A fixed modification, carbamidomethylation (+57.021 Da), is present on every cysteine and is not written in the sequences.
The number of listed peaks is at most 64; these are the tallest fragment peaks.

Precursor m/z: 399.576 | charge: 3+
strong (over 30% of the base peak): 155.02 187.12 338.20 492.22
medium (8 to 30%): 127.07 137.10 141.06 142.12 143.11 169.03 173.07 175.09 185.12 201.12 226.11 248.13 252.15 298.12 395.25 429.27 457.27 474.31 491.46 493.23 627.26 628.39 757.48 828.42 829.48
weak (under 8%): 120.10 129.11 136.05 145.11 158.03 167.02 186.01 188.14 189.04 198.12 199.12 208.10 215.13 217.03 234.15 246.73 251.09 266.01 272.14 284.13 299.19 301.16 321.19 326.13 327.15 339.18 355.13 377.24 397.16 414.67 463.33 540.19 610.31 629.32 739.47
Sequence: TLGPAEK(+8.01)PPLR(+10.01) (very high)
Theoretical neutral mass: 1195.7044 Da; Share of listed intensity explained: 47%; Bond coverage: 9 of 10; Neutral mass: 1195.706 Da; Residues whose order the peaks leave open: T1-L2
Identified fragments: 185.12 = y1, 187.12 = a2, 215.13 = b2, 272.14 = b3, 298.12 = y2, 377.24 = y3-H2O, 395.25 = y3, 414.67 = y7 2+, 463.33 = y8 2+, 474.31 = y4-H2O, 492.22 = y4, 493.23 = y4 isotope, 628.39 = y5, 629.32 = y5 isotope, 739.47 = y6-H2O, 757.48 = y6, 828.42 = y7, 829.48 = y7 isotope

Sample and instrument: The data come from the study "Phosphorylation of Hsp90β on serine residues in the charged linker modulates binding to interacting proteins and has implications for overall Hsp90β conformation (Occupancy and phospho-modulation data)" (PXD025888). Biological source: Homo sapiens. Analysis was carried out on Orbitrap Fusion. Expect fragment mass errors of up to 0.5 m/z.